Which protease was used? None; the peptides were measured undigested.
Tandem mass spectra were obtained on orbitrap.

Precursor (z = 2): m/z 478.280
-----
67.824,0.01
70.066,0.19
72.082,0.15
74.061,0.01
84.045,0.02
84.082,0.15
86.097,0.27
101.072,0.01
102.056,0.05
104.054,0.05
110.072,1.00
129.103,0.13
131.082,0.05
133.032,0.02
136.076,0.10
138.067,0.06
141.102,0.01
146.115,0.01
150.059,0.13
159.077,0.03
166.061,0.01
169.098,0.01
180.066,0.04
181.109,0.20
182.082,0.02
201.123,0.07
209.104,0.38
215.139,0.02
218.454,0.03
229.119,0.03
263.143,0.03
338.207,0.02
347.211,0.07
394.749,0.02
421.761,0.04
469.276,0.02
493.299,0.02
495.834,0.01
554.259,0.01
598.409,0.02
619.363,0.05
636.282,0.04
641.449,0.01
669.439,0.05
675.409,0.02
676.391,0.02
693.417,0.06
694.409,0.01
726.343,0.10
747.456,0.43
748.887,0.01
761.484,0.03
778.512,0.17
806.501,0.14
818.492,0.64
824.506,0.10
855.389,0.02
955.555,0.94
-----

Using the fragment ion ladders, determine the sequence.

The precursor m/z of 478.280 at charge 2+ translates to a neutral mass of 954.545 Da.

y series | from C-terminus | start H2O + H+ (19.018):
y1 150.059: +131.041 = M
y2 263.143: +113.084 = L/I
y(n) 619.363: +356.220 = an unread stretch
y(n) 747.456: +128.093 = K
y(n) 818.492: +71.036 = A
Subtract the last y ion from the whole peptide (MH+): 137.06 = H

The b ions, taken from the N-terminus, build up from a proton (1.007):
b2 209.104: +208.097 = tentatively A + H, order unknown
b4 493.299: +284.195 = tentatively K + R, order unknown
b6 693.417: +200.118 = tentatively L/I + S, or T + V, order unknown
b7 806.501: +113.084 = L/I
Last b ion to whole peptide (MH+, less water): 131.04 = M

Joining the ladders at b 493.299 and y 619.363: 156.10 = R

So far the sequence reads HAKR[gap 200.118]LM, with masses in place of the unread parts. Any L could be I.

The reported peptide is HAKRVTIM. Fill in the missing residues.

- VT: calculated 200.116, observed 200.118
The peptide's calculated mass is 954.543 Da.

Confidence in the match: very high, 99%
Annotated peaks: imm(V) (72.082) | imm(T) (74.061) | imm(K-NH3) (84.082) | imm(L/I) (86.097) | imm(M) (104.054) | imm(H) (110.072) | y1 (150.059) | a2 (181.109) | VT internal (201.123) | b2 (209.104) | TI internal (215.139) | y2 (263.143) | b6-H2O^2 (338.207) | b6^2 (347.211) | b7-H2O^2 (394.749) | prec-H2O^2 (469.276) | b4 (493.299) | y5 (619.363) | b6-H2O (675.409) | b6-NH3 (676.391) | b6 (693.417) | y6 (747.456) | b7 (806.501) | y7 (818.492) | prec (955.555)